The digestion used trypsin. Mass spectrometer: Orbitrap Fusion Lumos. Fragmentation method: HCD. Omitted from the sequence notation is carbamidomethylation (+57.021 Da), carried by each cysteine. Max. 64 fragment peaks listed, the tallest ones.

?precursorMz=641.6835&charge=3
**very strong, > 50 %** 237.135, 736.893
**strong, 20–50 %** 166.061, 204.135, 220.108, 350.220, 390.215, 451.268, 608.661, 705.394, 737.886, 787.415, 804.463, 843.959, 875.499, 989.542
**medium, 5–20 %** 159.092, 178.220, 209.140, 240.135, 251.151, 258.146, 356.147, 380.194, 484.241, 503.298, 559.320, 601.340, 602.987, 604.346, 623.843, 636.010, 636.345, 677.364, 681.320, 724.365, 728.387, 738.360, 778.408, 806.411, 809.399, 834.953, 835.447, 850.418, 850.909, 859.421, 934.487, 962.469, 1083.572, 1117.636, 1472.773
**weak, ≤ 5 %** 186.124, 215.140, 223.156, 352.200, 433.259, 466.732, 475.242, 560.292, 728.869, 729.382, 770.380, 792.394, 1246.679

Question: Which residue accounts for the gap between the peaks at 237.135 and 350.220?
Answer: Peak-to-peak difference 113.085; matches leucine or isoleucine (L/I), residue mass 113.084.

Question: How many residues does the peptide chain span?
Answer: 17 residues.

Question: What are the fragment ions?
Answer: 204.14 y2 +GK; 390.22 y3 +W; 503.30 y4 +L; 604.35 y5 +T; 705.39 y6 +T; 804.46 y7 +V; 875.50 y8 +A; 989.54 y9 +N; 1117.64 y10 +K; 559.32 y10²⁺; 1246.68 y11 +E; 623.84 y11²⁺; 1472.77 y13 +PE; 736.89 y13²⁺; 787.42 y14²⁺ +T; 843.96 y15²⁺ +L; 608.66 y16³⁺ +H; 237.14 b2 +VH; 350.22 b3 +L; 451.27 b4 +T; 677.36 b6 +PE; 806.41 b7 +E; 560.29 b10²⁺ +KNA; 186.12 y2-H2O; 778.41 y14-H2O²⁺; 834.95 y15-H2O²⁺; 835.45 y15-NH3²⁺; 433.26 b4-H2O; 209.14 a2; 636.01 parent-NH3³⁺; 215.14 int. LT; 223.16 int. HL-CO; 240.14 int. EK-H2O; 251.15 int. HL; 258.15 int. EK; 352.20 int. HLT; 356.15 int. PEE; 484.24 int. PEEK; 159.09 Imm-W; 636.35 parent-NH3³⁺ isotope

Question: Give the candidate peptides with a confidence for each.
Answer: VHLTPEEKNAVTTLWGK (firm)